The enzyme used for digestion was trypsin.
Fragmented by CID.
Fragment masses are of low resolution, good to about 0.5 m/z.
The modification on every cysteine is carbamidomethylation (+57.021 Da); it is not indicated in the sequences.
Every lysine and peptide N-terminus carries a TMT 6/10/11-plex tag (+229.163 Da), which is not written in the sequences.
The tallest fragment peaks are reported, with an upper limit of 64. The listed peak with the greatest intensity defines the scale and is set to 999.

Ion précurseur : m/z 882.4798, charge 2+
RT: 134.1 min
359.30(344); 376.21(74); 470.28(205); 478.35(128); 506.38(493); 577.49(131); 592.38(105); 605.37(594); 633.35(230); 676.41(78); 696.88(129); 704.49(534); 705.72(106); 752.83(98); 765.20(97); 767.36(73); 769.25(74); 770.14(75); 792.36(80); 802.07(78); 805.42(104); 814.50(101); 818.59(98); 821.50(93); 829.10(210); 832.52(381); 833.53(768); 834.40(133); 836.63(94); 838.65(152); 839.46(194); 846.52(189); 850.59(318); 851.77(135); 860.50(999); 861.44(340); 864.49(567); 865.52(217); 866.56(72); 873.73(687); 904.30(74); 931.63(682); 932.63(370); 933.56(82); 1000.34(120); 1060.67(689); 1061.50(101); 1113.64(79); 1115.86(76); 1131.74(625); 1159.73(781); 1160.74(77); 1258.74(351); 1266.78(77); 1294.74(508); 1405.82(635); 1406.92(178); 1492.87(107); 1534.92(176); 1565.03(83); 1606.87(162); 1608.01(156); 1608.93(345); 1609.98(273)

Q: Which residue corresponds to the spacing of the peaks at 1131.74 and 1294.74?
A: The peaks are 163.00 apart, matching tyrosine (Y) with residue mass 163.06.

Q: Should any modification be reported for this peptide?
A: No, none.

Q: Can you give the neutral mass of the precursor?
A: Evaluating 2 × (m/z − 1.00728) gives 1762.945 Da.

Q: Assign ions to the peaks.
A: b1 at 359.30, y4 at 470.28, a2 at 478.35, b2 at 506.38, a3 at 577.49, b3 at 605.37, y5 at 633.35, a4 at 676.41, y6 or b4 at 704.49, y7-H2O at 814.50, y7 at 832.52, b5 at 833.53, b5 13C at 834.40, precursor-H2O++ at 873.73, y8 at 931.63, y9 at 1060.67, y9 13C at 1061.50, b8-H2O at 1113.64, b8 at 1131.74, y10 at 1159.73, y10 13C at 1160.74, y11 at 1258.74, a9 at 1266.78, b9 at 1294.74, y12 at 1405.82, y12 13C at 1406.92, b11 at 1492.87

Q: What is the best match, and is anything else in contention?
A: EFVVEVQAYPTPR
Match confidence: 99%

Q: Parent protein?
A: Platelet-derived growth factor receptor alpha (Pdgfra, P26618), residues 334 to 346.

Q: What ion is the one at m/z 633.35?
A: Assignment for m/z 633.35: y5, i.e. the last 5 residues (YPTPR), charge 1+.

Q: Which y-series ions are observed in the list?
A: y4, y5, y7, y8, y9, y10, y11 and y12.